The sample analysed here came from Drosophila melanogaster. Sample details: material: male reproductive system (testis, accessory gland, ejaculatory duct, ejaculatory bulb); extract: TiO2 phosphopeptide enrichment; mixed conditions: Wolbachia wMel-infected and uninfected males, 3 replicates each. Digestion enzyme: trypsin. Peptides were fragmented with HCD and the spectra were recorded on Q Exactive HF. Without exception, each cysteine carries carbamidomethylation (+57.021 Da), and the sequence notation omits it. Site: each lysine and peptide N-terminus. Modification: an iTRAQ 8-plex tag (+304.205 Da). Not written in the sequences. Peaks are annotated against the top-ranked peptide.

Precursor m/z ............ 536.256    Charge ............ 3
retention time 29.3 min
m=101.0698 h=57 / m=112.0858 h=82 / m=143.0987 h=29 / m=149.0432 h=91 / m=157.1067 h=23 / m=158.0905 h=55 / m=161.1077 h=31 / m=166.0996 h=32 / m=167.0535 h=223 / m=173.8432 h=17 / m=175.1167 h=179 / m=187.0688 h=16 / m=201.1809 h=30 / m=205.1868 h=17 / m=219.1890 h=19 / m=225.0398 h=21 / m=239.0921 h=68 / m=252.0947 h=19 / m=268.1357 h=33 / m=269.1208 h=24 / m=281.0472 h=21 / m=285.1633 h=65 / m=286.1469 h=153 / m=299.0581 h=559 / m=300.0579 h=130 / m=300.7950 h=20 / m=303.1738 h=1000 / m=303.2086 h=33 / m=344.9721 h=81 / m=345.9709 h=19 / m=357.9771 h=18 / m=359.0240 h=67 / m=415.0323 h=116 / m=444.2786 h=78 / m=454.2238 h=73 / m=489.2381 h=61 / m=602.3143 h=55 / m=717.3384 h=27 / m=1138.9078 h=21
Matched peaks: 175.1167 -> y1 +R, 303.1738 -> y2 +Q, 489.2381 -> y4 +AD, 602.3143 -> y5 +I, 717.3384 -> y6 +D, 157.1067 -> y1-18, 158.0905 -> y1-17, 285.1633 -> y2-18, 286.1469 -> y2-17, 454.2238 -> b5-98^2, 187.0688 -> int(AD), 101.0698 -> Imm-Q, 112.0858 -> Imm-R-17
Candidate peptides:
- RFS(+79.97)DDIADQR, probability 99%
Formula: C57[13C]7H104N20[15N]O25P
Monoisotopic mass: 1605.7455 Da
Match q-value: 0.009
Taxon: Drosophila melanogaster
Measured neutral mass: 1605.746 Da
Order not fixed by the main ion series: R1-D4, A7-D8